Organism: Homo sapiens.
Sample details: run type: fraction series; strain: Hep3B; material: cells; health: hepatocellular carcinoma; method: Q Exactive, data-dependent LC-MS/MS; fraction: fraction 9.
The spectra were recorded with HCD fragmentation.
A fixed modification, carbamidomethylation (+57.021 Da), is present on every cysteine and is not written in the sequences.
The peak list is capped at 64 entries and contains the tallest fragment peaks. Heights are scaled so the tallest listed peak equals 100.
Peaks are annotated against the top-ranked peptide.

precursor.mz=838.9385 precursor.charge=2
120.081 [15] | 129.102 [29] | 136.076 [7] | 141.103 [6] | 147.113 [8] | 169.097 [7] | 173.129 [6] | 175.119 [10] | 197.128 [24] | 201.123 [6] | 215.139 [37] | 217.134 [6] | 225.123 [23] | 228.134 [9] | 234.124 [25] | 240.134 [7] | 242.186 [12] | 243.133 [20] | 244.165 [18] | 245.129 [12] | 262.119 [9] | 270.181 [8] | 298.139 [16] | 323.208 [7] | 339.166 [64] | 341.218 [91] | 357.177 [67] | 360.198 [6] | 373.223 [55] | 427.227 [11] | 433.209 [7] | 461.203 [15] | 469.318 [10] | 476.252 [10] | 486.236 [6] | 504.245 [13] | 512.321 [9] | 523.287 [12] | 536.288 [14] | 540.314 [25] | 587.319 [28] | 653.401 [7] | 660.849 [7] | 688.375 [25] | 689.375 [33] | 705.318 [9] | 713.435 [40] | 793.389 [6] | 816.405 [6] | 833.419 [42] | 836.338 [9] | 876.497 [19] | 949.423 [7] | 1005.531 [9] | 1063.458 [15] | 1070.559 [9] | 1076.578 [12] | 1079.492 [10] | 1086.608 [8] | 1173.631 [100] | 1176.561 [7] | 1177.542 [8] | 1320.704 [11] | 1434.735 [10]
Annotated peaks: y10 = 1173.631, y3 = 341.218, b3 = 357.177, b3-H2O = 339.166, internal-PFK = 373.223, y6 = 713.435, a2 = 215.139, y1-H2O = 129.102, y10^2 = 587.319, internal-NF-CO = 234.124, b2-H2O = 225.123, b2 = 243.133, y7 = 876.497, y2 = 244.165, internal-PAE = 298.139, imm(F) = 120.081, internal-PAEY = 461.203, internal-YPFK = 536.288, b4 = 504.245, internal-FP = 245.129, y9 = 1076.578, y11 = 1320.704, y4 = 469.318, y12 = 1434.735, a4 = 476.252, internal-NF = 262.119, internal-IN = 228.134, y8 = 1005.531, y1 = 147.113, y3-H2O = 323.208, imm(Y) = 136.076, internal-PA = 169.097, y11^2 = 660.849, b4-H2O = 486.236, internal-PA-CO = 141.103, internal-FP-CO = 217.134
Candidates:
  EINFPAEYPFKPPK (firm, 99%)
Monoisotopic mass: 1675.8610 Da | Mass error: +0.9 ppm | Intensity explained: 71% | Cleavages seen: 11 of 13 | Source protein: Ubiquitin-conjugating enzyme E2 L3 (UBE2L3, P68036) | Location: 54-67 | Residues whose order the peaks leave open: E1-I2, P9-F10